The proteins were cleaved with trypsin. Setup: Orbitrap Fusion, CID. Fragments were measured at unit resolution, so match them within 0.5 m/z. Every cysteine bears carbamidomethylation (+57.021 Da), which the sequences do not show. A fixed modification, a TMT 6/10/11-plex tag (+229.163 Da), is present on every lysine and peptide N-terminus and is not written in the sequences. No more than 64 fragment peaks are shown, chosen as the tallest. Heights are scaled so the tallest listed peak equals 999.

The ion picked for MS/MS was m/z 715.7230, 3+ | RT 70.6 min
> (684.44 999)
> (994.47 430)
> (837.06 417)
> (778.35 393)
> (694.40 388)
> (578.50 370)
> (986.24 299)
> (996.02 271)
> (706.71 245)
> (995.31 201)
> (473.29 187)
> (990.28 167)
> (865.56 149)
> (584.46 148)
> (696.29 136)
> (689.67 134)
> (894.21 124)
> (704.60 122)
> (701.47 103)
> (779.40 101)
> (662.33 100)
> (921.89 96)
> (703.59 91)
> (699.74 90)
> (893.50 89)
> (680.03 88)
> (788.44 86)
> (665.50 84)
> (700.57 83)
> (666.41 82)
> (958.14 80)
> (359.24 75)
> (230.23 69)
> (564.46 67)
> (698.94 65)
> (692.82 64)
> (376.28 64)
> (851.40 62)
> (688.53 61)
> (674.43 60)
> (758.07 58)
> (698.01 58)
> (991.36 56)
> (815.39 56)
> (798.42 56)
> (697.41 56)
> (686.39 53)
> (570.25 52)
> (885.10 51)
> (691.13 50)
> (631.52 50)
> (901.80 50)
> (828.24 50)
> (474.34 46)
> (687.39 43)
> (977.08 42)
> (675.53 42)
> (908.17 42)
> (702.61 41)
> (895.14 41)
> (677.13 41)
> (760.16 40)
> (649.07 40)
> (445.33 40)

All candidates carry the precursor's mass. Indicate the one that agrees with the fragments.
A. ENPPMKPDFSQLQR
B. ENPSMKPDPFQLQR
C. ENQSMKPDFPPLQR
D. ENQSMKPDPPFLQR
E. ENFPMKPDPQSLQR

Candidate A, ENPPMKPDFSQLQR.

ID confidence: high, 99%
Peak annotations:
684.44,b8++
837.06,y12++
778.35,y6
578.50,b6++
986.24,b13++
473.29,b2
865.56,b11++
894.21,y13++
779.40,y6 M+1
921.89,b12++
893.50,y7
788.44,y11++
665.50,y9-H2O++
359.24,b1
674.43,y9++
758.07,b9++
798.42,b5
570.25,b3
631.52,y5
474.34,b2 M+1
445.33,a2